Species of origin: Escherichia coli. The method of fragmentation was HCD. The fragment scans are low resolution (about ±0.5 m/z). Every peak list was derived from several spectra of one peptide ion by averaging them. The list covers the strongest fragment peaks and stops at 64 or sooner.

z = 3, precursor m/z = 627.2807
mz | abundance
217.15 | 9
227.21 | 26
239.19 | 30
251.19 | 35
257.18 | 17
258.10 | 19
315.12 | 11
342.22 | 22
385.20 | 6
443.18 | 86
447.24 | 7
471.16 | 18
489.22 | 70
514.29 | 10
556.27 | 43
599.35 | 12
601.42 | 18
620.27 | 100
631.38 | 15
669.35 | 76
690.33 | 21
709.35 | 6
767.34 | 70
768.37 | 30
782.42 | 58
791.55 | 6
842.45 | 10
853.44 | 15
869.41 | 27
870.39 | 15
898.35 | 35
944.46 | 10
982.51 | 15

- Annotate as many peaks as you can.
  227.21 (b2); 257.18 (y2); 342.22 (b3); 471.16 (y4-H2O); 489.22 (y4); 514.29 (y8++); 620.27 (y5); 669.35 (b6); 767.34 (y6); 768.37 (y6 iso1); 782.42 (b7); 853.44 (b8); 898.35 (y7); 982.51 (b9)

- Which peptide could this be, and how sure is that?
  * IIDPDDIAEMFMMTTH 99%

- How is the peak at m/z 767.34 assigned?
  Assignment for m/z 767.34: y6, i.e. the last 6 residues (FMMTTH), charge 1+.

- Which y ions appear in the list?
  y2, y4, y5, y6, y7 and y8.

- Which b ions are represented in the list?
  b2, b3, b6, b7, b8 and b9.